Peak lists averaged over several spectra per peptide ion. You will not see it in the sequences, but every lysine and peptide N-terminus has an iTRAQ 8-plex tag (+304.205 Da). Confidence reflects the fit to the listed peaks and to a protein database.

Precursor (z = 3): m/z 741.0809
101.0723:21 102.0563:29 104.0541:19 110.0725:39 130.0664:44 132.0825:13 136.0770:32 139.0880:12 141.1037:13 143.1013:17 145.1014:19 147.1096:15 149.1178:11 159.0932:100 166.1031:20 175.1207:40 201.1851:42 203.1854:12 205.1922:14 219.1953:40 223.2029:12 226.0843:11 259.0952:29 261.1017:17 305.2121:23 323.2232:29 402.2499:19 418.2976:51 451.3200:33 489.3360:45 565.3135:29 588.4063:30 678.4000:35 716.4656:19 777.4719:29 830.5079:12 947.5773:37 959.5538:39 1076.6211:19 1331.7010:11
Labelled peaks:
ion	m/z
y1	175.12
y4	402.25
y5	565.31
y6	678.40
y7	777.47
y9	947.58
y10	1076.62
b1	418.30
b2	489.34
b3	588.41
b4	716.47
b5	830.51
b6	959.55
b9	1331.70
imm. Q	101.07
imm. E	102.06
imm. Y	136.08
imm. W	159.09
tag ion	305.21
Putative peptide: LAVQNEWEGLVIYGAVR [99%]
Modified residues: only the fixed ones
Monoisotopic mass: 2220.2210 Da
Explained intensity: 57%
Bond coverage: 14 of 16
Stretches of unproven order: G14-V16

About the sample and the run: In terms of species, the sample is from Escherichia coli. The spectra were recorded with HCD fragmentation.